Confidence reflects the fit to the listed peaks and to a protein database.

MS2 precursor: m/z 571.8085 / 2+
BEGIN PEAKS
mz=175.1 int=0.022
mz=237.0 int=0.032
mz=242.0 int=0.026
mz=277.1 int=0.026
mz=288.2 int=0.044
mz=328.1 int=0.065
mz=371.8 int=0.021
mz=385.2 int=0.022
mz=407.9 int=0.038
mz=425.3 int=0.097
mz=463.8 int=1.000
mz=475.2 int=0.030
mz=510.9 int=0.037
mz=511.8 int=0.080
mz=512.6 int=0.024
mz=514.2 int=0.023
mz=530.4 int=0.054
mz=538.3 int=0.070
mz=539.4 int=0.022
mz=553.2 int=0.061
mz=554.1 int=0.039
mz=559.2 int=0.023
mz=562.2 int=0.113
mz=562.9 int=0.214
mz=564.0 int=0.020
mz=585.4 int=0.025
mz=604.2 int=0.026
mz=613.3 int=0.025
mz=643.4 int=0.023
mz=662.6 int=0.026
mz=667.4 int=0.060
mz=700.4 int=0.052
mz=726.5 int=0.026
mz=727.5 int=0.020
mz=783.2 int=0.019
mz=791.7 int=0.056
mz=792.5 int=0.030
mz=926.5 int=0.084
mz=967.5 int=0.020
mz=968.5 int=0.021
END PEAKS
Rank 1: DTPEGLEILR, 99%
Formula: C49H83N13O18 | Calculated mass: 1141.5979 Da | Precursor mass error: +4.0 ppm | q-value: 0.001 | Neutral mass: 1141.602 Da | Order not shown by the fragments: D1-T2, P3-E4, E7-I8
What each peak is:
mz,ion
175.1,y1
288.2,y2
530.4,y4
643.4,y5
700.4,y6
926.5,y8
463.8,y8 2+
613.3,b6
968.5,b9
425.3,b4-H2O
562.9,precursor-H2O 2+

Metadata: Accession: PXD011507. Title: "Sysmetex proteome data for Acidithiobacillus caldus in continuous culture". The sample originates from Acidithiobacillus caldus. The sample: strain: DSM 8584; genome: GCF_000175575.2; setting: axenic continuous culture, 38 °C; medium: Mackintosh basal salt medium with 5 mM potassium tetrathionate, pH 2.0. The digesting enzyme was trypsin. Acquired on LTQ Orbitrap Elite with CID. The fragment scans are low resolution (about ±0.5 m/z).